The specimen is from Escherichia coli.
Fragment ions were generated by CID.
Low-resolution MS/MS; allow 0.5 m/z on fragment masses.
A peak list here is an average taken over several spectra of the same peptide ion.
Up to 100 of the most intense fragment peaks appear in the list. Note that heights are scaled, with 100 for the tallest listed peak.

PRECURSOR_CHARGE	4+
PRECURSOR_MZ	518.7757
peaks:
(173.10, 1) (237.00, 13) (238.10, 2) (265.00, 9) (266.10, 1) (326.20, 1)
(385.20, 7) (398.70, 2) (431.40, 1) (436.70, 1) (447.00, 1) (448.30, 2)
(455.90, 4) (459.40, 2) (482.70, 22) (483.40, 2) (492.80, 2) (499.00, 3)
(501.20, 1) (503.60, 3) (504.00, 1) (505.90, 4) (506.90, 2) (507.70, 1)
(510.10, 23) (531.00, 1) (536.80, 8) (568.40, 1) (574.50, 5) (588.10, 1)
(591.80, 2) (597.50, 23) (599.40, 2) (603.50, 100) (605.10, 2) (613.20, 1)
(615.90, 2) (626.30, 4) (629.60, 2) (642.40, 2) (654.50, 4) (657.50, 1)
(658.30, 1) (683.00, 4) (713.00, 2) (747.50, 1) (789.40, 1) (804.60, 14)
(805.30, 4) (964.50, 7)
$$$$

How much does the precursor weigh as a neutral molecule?
2071.074 Da, found by subtracting 1.00728 from the m/z and multiplying the difference by 4.

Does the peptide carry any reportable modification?
None to report.

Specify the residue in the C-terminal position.
Lysine (K)

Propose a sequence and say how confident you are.
TYSINEGNYIKFPNGVKK
Probability: 0.99

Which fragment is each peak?
237.00: a2, 265.00: b2, 398.70: y10^3, 455.90: y12^3, 459.40: y8^2, 536.80: y14^3, 574.50: y15^3, 597.50: y10^2, 603.50: y16^3, 654.50: y11^2, 683.00: y12^2, 804.60: y14^2

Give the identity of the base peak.
m/z 603.50 is identified as y16^3, representing the last 16 residues (SINEGNYIKFPNGVKK), charge 3+.

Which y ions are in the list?
y8, y10, y11, y12, y14, y15 and y16.